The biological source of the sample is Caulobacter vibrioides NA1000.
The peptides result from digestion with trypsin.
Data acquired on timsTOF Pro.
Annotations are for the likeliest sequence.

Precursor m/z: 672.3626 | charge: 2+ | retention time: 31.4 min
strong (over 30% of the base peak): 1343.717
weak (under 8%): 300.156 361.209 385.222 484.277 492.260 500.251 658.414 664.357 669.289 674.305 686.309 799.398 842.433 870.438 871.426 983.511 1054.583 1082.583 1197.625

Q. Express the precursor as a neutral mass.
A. 1342.711 Da, where the mass equals 2 times (m/z − 1.00728).

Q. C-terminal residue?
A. Lysine [K].

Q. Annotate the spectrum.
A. {"y(3) +VDK": 361.209, "y(6) +LAI": 658.414, "b(3) +RLD": 385.222, "b(4) +D": 500.251, "b(6) +AD": 686.309, "b(7) +L": 799.398, "b(8) +A": 870.438, "b(9) +I": 983.511, "b(9)++": 492.260, "b(10) +V": 1082.583, "b(11) +D": 1197.625, "b(6)-NH3": 669.289, "a(8)": 842.433, "precursor": 1343.717, "internal ADL": 300.156}

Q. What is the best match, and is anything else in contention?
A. RLDDADLAIVDK [confident, 99%]

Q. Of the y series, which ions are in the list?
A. y3 and y6.